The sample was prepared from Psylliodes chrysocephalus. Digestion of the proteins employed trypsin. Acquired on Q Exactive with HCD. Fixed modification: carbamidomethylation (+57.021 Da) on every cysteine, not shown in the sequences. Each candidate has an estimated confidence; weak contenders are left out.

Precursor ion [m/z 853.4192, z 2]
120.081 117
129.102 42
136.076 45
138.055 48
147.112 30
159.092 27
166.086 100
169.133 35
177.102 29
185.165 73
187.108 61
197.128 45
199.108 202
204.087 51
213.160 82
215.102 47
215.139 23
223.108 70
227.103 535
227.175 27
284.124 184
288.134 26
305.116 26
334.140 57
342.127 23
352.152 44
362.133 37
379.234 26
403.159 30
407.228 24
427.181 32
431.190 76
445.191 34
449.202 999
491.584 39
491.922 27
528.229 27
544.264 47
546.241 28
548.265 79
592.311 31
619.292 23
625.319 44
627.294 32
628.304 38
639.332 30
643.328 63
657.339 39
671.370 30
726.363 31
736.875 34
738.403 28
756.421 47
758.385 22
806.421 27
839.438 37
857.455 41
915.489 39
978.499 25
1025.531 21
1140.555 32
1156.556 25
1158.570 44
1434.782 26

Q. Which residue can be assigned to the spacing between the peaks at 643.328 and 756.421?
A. gap=113.093; residue=leucine or isoleucine (L/I); residue mass=113.084

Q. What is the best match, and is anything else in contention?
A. LVVDDTLTWDVPEGF, probability 99%

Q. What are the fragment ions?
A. 120.081: F immonium; 159.092: W immonium; 166.086: y1+; 169.133: int VP-CO; 185.165: a2+; 187.108: int VD-CO; 197.128: int VP; 199.108: int PE-CO; 213.160: b2+; 215.102: int VD; 215.139: int TL; 223.108: y2+; 227.103: int PE; 284.124: int PEG; 288.134: int TW; 334.140: y3-H2O+; 352.152: y3+; 403.159: int TWD; 431.190: y4-H2O+; 445.191: int DDTL; 449.202: y4+; 548.265: y5+; 625.319: b6-H2O+; 643.328: b6+; 738.403: b7-H2O+; 756.421: b7+; 857.455: b8+; 1025.531: b9-H2O+; 1140.555: b10-H2O+; 1158.570: b10+

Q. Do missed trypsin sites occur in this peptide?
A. Zero missed sites.

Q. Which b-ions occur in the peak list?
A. b2, b6, b7, b8 and b10.

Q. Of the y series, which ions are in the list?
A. y1, y2, y3, y4 and y5.

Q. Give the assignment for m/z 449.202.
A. At m/z 449.202: y4+, corresponding to the last 4 residues (PEGF), charge 1+.